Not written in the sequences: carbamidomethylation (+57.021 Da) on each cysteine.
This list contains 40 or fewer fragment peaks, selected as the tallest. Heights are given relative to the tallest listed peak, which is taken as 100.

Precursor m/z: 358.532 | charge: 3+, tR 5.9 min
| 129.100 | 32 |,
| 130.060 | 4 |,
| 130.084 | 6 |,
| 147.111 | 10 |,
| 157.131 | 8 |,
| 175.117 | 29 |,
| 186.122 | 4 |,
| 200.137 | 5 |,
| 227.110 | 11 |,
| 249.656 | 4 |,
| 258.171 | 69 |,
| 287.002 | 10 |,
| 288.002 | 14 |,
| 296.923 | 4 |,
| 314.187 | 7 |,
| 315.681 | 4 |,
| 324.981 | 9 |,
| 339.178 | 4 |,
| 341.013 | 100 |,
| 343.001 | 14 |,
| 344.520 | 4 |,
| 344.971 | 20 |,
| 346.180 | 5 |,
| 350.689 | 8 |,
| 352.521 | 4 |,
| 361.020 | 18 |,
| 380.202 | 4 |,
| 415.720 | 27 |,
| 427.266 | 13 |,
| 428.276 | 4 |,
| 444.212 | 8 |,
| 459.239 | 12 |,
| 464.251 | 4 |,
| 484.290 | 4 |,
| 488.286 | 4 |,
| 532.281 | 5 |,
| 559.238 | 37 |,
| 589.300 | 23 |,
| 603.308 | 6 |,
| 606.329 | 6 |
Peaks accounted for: 175.117 = y1, 227.110 = b2-NH3, 249.656 = y4-NH3++, 258.171 = y4++, 314.187 = y2-NH3, 315.681 = y5++, 352.521 = precursor-H2O+++, 380.202 = y6++, 415.720 = y7++, 427.266 = y3-NH3, 444.212 = b4, 559.238 = b5
Best hit: SRAEDALRR
Estimated confidence: 99%
Close rivals: none in contention
Elemental formula: C42H76N18O15; Intensity explained: 39%; Order not shown by the fragments: S1-R2, A6-R8

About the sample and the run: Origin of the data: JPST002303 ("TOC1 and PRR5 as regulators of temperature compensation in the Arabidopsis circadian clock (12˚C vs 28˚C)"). The biological source of the sample is Arabidopsis thaliana. Digestion protease: trypsin. Setup: Orbitrap Exploris 480, HCD.